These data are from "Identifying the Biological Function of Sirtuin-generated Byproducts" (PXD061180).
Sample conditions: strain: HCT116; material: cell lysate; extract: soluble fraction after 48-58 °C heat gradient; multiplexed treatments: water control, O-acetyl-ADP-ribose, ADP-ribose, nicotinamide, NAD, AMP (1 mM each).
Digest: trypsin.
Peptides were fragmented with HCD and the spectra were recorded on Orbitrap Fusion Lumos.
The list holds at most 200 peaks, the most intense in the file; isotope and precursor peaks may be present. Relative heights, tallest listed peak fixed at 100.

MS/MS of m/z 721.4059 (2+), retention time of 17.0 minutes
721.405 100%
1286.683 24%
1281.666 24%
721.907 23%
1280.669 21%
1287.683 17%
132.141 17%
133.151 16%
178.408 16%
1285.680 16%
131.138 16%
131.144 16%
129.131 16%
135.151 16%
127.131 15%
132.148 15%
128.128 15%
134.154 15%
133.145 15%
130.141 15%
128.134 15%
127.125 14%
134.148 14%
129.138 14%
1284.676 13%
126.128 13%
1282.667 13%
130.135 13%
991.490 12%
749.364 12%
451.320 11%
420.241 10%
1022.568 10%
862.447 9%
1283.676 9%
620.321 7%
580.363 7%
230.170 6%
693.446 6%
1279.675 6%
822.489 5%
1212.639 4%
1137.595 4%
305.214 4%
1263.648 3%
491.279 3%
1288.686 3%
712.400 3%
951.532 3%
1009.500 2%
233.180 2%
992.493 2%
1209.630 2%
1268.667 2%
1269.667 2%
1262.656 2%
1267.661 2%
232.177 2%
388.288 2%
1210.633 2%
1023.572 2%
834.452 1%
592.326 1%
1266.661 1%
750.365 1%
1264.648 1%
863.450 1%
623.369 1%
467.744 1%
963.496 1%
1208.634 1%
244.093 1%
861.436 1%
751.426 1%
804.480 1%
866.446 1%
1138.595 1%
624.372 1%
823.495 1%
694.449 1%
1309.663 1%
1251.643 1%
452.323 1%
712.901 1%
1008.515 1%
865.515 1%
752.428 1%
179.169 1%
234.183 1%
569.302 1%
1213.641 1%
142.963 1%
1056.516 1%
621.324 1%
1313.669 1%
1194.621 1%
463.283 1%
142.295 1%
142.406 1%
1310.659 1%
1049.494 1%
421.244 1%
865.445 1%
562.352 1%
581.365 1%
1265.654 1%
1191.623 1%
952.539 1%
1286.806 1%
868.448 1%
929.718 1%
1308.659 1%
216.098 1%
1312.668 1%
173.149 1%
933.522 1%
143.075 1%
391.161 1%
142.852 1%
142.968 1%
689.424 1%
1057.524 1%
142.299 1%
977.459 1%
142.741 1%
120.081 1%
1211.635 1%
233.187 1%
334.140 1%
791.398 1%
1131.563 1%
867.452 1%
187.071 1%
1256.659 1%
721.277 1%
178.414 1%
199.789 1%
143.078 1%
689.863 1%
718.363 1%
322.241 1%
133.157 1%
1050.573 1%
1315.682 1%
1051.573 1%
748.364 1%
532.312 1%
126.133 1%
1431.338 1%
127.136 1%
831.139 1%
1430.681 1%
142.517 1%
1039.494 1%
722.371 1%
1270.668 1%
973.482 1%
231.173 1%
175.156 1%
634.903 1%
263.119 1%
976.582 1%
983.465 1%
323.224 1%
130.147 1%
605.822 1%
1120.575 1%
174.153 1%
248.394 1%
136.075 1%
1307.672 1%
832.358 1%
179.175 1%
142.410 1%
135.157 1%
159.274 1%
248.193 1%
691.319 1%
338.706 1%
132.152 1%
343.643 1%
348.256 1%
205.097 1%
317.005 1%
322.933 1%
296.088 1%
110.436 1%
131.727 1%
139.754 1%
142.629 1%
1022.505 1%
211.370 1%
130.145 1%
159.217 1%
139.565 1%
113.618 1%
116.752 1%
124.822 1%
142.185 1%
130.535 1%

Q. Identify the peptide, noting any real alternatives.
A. [TMTpro]-DAEELEK[TMTpro] - confident

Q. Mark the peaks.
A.
m/z 126.128: reporter ion
m/z 126.133: reporter ion
m/z 127.125: reporter ion
m/z 127.131: reporter ion
m/z 127.136: reporter ion
m/z 128.128: reporter ion
m/z 128.134: reporter ion
m/z 129.131: reporter ion
m/z 129.138: reporter ion
m/z 130.135: reporter ion
m/z 130.141: reporter ion
m/z 130.145: reporter ion
m/z 130.147: reporter ion
m/z 131.138: reporter ion
m/z 131.144: reporter ion
m/z 132.141: reporter ion
m/z 132.148: reporter ion
m/z 132.152: reporter ion
m/z 133.145: reporter ion
m/z 133.151: reporter ion
m/z 133.157: reporter ion
m/z 134.148: reporter ion
m/z 134.154: reporter ion
m/z 135.151: reporter ion
m/z 135.157: reporter ion
m/z 305.214: tag ion
m/z 420.241: b1
m/z 421.244: b1 iso1
m/z 451.320: y1
m/z 452.323: y1 iso1
m/z 463.283: a2
m/z 491.279: b2
m/z 562.352: y2-18
m/z 580.363: y2
m/z 581.365: y2 iso1
m/z 592.326: a3
m/z 620.321: b3
m/z 621.324: b3 iso1
m/z 693.446: y3
m/z 694.449: y3 iso1
m/z 712.400: p-18^2
m/z 712.901: p-18^2 iso1
m/z 721.405: p^2
m/z 721.907: p^2 iso1
m/z 749.364: b4
m/z 750.365: b4 iso1
m/z 804.480: y4-18
m/z 822.489: y4
m/z 823.495: y4 iso1
m/z 834.452: a5
m/z 862.447: b5
m/z 863.450: b5 iso1
m/z 933.522: y5-18
m/z 951.532: y5
m/z 952.539: y5 iso1
m/z 963.496: a6
m/z 973.482: b6-18
m/z 991.490: b6
m/z 992.493: b6 iso1
m/z 1022.568: y6
m/z 1023.572: y6 iso1

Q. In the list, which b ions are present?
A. b1, b2, b3, b4, b5 and b6.

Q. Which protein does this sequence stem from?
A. Spectrin alpha chain, non-erythrocytic 1 (SPTAN1, Q13813), residues 52 to 58.